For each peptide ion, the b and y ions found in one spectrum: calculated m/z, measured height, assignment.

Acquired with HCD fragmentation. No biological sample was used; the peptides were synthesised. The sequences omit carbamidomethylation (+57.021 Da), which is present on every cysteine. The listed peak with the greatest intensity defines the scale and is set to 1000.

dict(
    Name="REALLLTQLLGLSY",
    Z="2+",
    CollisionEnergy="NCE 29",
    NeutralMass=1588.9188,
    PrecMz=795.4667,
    m_z=[182.08, 269.11, 286.15, 357.19, 382.20, 399.25, 439.22, 463.28, 470.27, 519.82, 552.30, 576.36, 583.36, 604.87, 661.41, 665.39, 696.44, 704.93, 793.45, 797.49, 894.49, 925.55, 1038.63, 1151.71, 1208.74, 1321.82, 1408.85],
    y=[200, 960, 20, 20, 80, 130, 80, 330, 100, 1000, 120, 340, 270, 640, 50, 50, 430, 140, 20, 150, 20, 530, 490, 480, 660, 280, 20],
    assignment=["y1", "y2", "b2", "b3", "y3", "b7²⁺", "y4", "b8²⁺", "b4", "b9²⁺", "y5", "b10²⁺", "b5", "b11²⁺", "b12²⁺", "y6", "b6", "b13²⁺", "y7", "b7", "y8", "b8", "b9", "b10", "b11", "b12", "b13"]
)

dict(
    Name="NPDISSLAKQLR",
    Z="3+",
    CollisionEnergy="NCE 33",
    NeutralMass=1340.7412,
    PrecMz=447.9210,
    m_z=[175.12, 212.10, 272.68, 288.20, 308.20, 364.74, 408.26, 416.26, 451.77, 508.32, 544.36, 565.83, 614.36, 615.39, 728.48, 815.51, 902.54],
    y=[270, 60, 90, 150, 150, 140, 340, 650, 1000, 280, 500, 420, 100, 570, 140, 130, 310],
    assignment=["y1", "b2", "y4²⁺", "y2", "y5²⁺", "y6²⁺", "y7²⁺", "y3", "y8²⁺", "y9²⁺", "y4", "y10²⁺", "y11²⁺", "y5", "y6", "y7", "y8"]
)

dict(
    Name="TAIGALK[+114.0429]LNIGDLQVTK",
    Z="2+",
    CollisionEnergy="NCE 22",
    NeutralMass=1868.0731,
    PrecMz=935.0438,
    m_z=[147.11, 173.09, 248.16, 286.18, 347.23, 414.23, 475.29, 527.32, 588.37, 671.89, 703.40, 728.43, 760.42, 763.95, 769.46, 792.46, 849.00, 861.99, 873.50, 882.54, 884.52, 987.55, 996.58, 1100.63, 1109.67, 1281.72, 1342.77, 1394.80, 1455.85, 1522.86, 1526.89, 1583.91, 1621.93],
    y=[100, 60, 350, 70, 240, 300, 190, 360, 280, 70, 120, 270, 720, 180, 720, 820, 860, 160, 290, 610, 50, 870, 200, 1000, 490, 180, 570, 130, 260, 100, 60, 120, 120],
    assignment=["y1", "b2", "y2", "b3", "y3", "b5", "y4", "b6", "y5", "y11²⁺", "y6", "y12²⁺", "y7", "y13²⁺", "b7", "y14²⁺", "y15²⁺", "b16²⁺", "y8", "b8", "y16²⁺", "y9", "b9", "y10", "b10", "b12", "y11", "b13", "y12", "b14", "y13", "y14", "b15"]
)

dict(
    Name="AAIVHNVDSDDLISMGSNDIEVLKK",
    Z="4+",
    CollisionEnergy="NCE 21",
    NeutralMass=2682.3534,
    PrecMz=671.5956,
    m_z=[143.08, 410.72, 551.81, 569.26, 617.33, 625.80, 660.85, 717.39, 731.36, 773.93, 810.07, 820.43, 831.44, 847.77, 871.45, 932.47, 989.99, 1137.52, 1250.60],
    y=[91, 45, 182, 227, 182, 182, 1000, 455, 45, 91, 91, 45, 91, 318, 91, 45, 45, 136, 91],
    assignment=["b2", "b8²⁺", "y10²⁺", "b11²⁺", "y11²⁺", "b12²⁺", "y12²⁺", "y13²⁺", "y20³⁺", "y14²⁺", "y22³⁺", "b8", "y15²⁺", "y23³⁺", "y24³⁺", "y17²⁺", "y18²⁺", "b11", "b12"]
)